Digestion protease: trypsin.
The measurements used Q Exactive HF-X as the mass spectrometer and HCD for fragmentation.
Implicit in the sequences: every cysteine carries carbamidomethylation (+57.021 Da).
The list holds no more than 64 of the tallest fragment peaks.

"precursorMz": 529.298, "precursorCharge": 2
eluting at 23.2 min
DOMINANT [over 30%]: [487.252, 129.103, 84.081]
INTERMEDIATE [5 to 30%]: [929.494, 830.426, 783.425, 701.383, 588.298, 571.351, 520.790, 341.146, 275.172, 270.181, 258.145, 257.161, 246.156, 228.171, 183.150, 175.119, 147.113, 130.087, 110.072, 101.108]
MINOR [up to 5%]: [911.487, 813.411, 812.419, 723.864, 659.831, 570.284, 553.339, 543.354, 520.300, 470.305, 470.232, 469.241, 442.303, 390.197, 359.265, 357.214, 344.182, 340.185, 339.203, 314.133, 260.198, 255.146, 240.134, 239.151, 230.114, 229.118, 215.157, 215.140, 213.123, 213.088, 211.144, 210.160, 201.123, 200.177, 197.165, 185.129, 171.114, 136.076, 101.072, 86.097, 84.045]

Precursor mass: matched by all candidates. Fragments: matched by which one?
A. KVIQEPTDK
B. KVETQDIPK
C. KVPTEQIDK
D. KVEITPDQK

Answer: D
The number of matched b and y ions is 5 for A, 7 for B, 5 for C and 13 for D.

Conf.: 99%
Ions assigned: Imm-E-H2O = 84.045, Imm-K-NH3 = 84.081, Imm-L/I = 86.097, Imm-Q = 101.072, a1 = 101.108, y1-H2O = 129.103, y1-NH3 = 130.087, y1 = 147.113, a2 = 200.177, internal VE-CO = 201.123, b2-H2O = 210.160, b2-NH3 = 211.144, internal PD = 213.088, internal IT = 215.140, b2 = 228.171, internal VE = 229.118, y2-H2O = 257.161, y2-NH3 = 258.145, y2 = 275.172, internal TPD = 314.133, b3-H2O = 339.203, b3-NH3 = 340.185, internal PDQ = 341.146, internal EIT = 344.182, b3 = 357.214, y3 = 390.197, y4-H2O = 469.241, y4 = 487.252, prec-NH3++ = 520.790, a5 = 543.354, b5-H2O = 553.339, y5-H2O = 570.284, b5 = 571.351, y5 = 588.298, y6 = 701.383, b7 = 783.425, y7-H2O = 812.419, y7 = 830.426, b8 = 911.487, y8 = 929.494